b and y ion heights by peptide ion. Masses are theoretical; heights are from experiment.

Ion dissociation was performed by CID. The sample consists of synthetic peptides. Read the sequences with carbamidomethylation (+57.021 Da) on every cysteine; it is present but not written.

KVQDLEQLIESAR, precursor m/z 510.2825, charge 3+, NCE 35
167.098 1 y3++
175.119 2 y1
178.618 1 b3++
228.171 1 b2
231.619 1 y4++
236.132 1 b4++
246.156 5 y2
288.161 12 y5++
292.674 1 b5++
333.188 21 y3
344.703 8 y6++
356.229 4 b3
357.195 4 b6++
408.732 9 y7++
421.224 13 b7++
462.231 100 y4
471.256 2 b4
473.254 3 y8++
477.766 74 b8++
529.796 1 y9++
534.308 43 b9++
575.315 54 y5
584.340 6 b5
587.309 3 y10++
598.830 13 b10++
642.346 11 b11++
651.338 1 y11++
677.864 3 b12++
688.399 11 y6
700.873 1 y12++
713.383 10 b6
816.457 2 y7
841.441 15 b7
945.500 1 y8
954.525 16 b8
1067.609 1 b9
1173.611 1 y10

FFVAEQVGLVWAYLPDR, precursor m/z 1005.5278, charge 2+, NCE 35
290.146 1 y2
295.144 1 b2
387.199 39 y3
394.213 2 b3
465.250 2 b4
500.283 46 y4
510.269 1 y8++
594.292 4 b5
595.322 1 y10++
663.346 36 y5
722.351 10 b6
734.383 45 y6
773.407 1 y13++
808.925 1 y14++
821.419 31 b7
858.459 3 y15++
878.441 9 b8
920.462 100 y7
991.525 27 b9
1019.531 43 y8
1090.593 63 b10
1132.615 17 y9
1189.636 85 y10
1276.672 30 b11
1288.705 22 y11
1347.710 30 b12
1416.763 12 y12
1510.773 46 b13
1545.806 6 y13
1616.843 5 y14
1623.857 60 b14
1715.911 1 y15
1720.910 1 b15
1835.937 2 b16
1862.980 1 y16

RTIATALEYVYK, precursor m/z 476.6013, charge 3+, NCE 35
129.582 1 b2++
147.113 4 y1
186.124 1 b3++
205.126 1 y3++
221.642 1 b4++
258.156 4 b2
272.166 5 b5++
286.658 3 y4++
307.685 23 b6++
310.176 39 y2
351.179 9 y5++
364.227 60 b7++
371.240 6 b3
407.721 78 y6++
409.245 18 y3
428.748 32 b8++
442.277 20 b4
443.239 37 y7++
493.763 8 y8++
510.280 21 b9++
529.282 1 y9++
543.325 26 b5
559.814 52 b10++
572.308 65 y4
585.824 1 y10++
614.362 92 b6
636.348 1 y11++
641.346 23 b11++
701.350 100 y5
727.446 11 b7
814.435 42 y6
856.489 6 b8
885.472 5 y7
986.519 1 y8
1019.552 2 b9
1118.620 1 b10
1271.688 1 y11
1281.684 1 b11

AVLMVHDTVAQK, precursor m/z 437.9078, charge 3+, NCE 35
147.113 1 y1
171.113 7 b2
223.142 1 y4++
275.171 1 y2
284.197 1 b3
326.186 1 b6++
331.179 1 y6++
346.208 1 y3
383.699 1 b7++
399.709 1 y7++
415.237 1 b4
434.223 1 b8++
445.277 1 y4
449.243 2 y8++
483.758 1 b9++
514.763 7 y9++
519.276 2 b10++
546.325 1 y5
571.305 100 y10++
583.305 1 b11++
620.840 1 y11++
651.365 1 b6
661.352 1 y6
798.410 1 y7
867.439 1 b8
897.479 1 y8

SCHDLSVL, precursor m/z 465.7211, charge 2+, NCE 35
132.102 3 y1
231.170 12 y2
248.070 1 b2
307.124 1 b5++
318.202 5 y3
350.640 1 b6++
385.129 1 b3
400.174 72 b7++
422.205 1 y7++
431.286 1 y4
500.156 2 b4
546.313 1 y5
613.240 20 b5
683.372 4 y6
700.272 25 b6
799.340 100 b7

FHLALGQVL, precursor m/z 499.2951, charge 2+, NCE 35
231.170 10 y2
235.132 1 b4++
285.135 5 b2
359.229 1 y3
384.214 6 b7++
398.219 7 b3
416.250 8 y4
425.761 5 y8++
433.748 100 b8++
469.256 6 b4
529.334 5 y5
582.340 11 b5
600.372 3 y6
639.361 3 b6
713.456 1 y7
767.420 31 b7
850.515 2 y8
866.488 22 b8

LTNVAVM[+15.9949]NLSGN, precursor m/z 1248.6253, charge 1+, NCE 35
390.198 1 y4
428.250 1 b4
499.287 1 b5
504.241 2 y5
598.356 8 b6
651.277 31 y6
745.391 17 b7
750.345 17 y7
821.382 16 y8
859.434 17 b8
920.451 10 y9
972.518 100 b9
1034.494 14 y10
1059.550 46 b10
1116.572 73 b11
1135.541 1 y11

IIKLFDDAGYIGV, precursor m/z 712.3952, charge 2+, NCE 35
227.175 3 b2
288.192 15 y3
355.270 5 b3
423.242 1 b7++
451.255 4 y4
458.761 1 b8++
468.354 9 b4
487.271 1 b9++
508.277 10 y5
568.803 34 b10++
579.314 8 y6
599.311 3 y11++
615.423 22 b5
625.345 44 b11++
653.856 12 b12++
655.853 2 y12++
694.341 10 y7
730.450 16 b6
809.368 16 y8
845.477 15 b7
916.514 30 b8
956.436 11 y9
973.535 13 b9
1069.520 24 y10
1136.599 100 b10
1197.615 24 y11
1249.683 37 b11
1306.704 3 b12
1310.699 1 y12

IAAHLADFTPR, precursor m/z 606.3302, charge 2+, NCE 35
175.119 1 y1
185.128 2 b2
253.658 1 b5++
256.166 1 b3
272.172 7 y2
289.176 1 b6++
318.161 1 y5++
346.690 1 b7++
373.219 8 y3
393.224 28 b4
410.222 1 y7++
420.224 1 b8++
470.748 1 b9++
478.751 79 y8++
506.309 41 b5
514.270 51 y9++
519.274 2 b10++
520.288 57 y4
549.788 27 y10++
577.346 16 b6
635.315 25 y5
692.373 39 b7
706.352 100 y6
819.436 72 y7
839.441 7 b8
940.489 7 b9
956.495 11 y8
1027.532 7 y9
1037.542 1 b10
1098.569 1 y10

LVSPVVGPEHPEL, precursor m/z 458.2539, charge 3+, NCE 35
132.102 1 y1
213.160 6 b2
261.145 1 y2
300.192 1 b3
312.653 7 y5++
358.197 4 y3
361.179 36 y6++
389.690 100 y7++
397.245 6 b4
439.224 26 y8++
488.759 6 y9++
495.256 2 y4
496.313 28 b5
508.282 5 b10++
537.285 1 y10++
556.809 2 b11++
580.801 5 y11++
595.381 21 b6
621.330 27 b12++
624.299 3 y5
630.335 4 y12++
652.403 11 b7
721.352 36 y6
778.373 39 y7
877.441 2 y8
878.498 1 b9

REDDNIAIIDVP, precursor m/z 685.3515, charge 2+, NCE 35
215.139 1 y2
286.151 2 b2
330.166 1 y3
372.170 1 b6++
401.178 1 b3
443.250 2 y4
464.230 2 b8++
516.205 2 b4
556.334 3 y5
578.286 30 b10++
627.371 100 y6
627.820 100 b11++
630.248 5 b5
740.455 3 y7
743.332 1 b6
814.369 1 b7
854.498 1 y8
927.453 5 b8
969.525 1 y9
1040.537 7 b9
1084.552 2 y10
1155.564 7 b10
1213.595 1 y11
1254.632 19 b11

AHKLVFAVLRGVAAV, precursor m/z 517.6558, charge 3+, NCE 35
169.103 1 b3++
189.123 3 y2
209.103 1 b2
225.645 1 b4++
260.160 2 y3
275.179 1 b5++
337.198 1 b3
343.221 1 y7++
348.713 1 b6++
359.229 1 y4
384.232 3 b7++
392.756 1 y8++
416.250 2 y5
428.274 1 y9++
433.766 6 b8++
490.308 4 b9++
549.351 1 b5
551.343 1 y11++
568.359 9 b10++
572.352 3 y6
596.869 1 b11++
607.885 1 y12++
646.404 16 b12++
671.932 1 y13++
681.922 26 b13++
685.436 5 y7
696.419 1 b6
717.441 100 b14++
740.462 1 y14++
767.456 1 b7
784.504 2 y8
855.541 1 y9
866.525 1 b8
979.609 1 b9
1135.710 1 b10

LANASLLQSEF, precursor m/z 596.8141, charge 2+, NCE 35
166.086 1 y1
185.128 1 b2
295.129 6 y2
299.171 7 b3
370.208 19 b4
382.161 50 y3
457.241 18 b5
510.219 79 y4
570.325 67 b6
623.304 100 y5
683.409 68 b7
736.388 23 y6
811.467 98 b8
823.420 25 y7
894.457 9 y8
898.499 13 b9
1008.500 2 y9
1027.542 70 b10
1079.537 1 y10